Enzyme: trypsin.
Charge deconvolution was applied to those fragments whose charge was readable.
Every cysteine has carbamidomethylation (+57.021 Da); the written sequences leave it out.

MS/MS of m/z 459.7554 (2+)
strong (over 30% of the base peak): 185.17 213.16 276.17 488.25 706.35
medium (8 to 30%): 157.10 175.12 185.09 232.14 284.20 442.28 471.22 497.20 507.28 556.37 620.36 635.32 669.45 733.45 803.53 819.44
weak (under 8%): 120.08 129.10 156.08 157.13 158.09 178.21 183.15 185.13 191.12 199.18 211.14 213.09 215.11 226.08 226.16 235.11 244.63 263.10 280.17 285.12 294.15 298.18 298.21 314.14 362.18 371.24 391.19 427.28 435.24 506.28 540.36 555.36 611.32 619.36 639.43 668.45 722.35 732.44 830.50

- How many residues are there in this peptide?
  A total of 8 residues.

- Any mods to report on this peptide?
  Modifications to report: none.

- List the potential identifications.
  VLAFPDTR
Conf.: very strong, 99%

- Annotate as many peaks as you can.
  imm. F 120.08
internal LA-CO 157.13
y1-NH3+ 158.09
y1+ 175.12
internal PD-CO 185.09
internal LA 185.13
a2+ 185.17
internal PD 213.09
b2+ 213.16
y4++ 244.63
y2+ 276.17
b3+ 284.20
internal PDT 314.14
y3+ 391.19
y4-NH3+ 471.22
y4+ 488.25
y5+ 635.32
y6+ 706.35
y7+ 819.44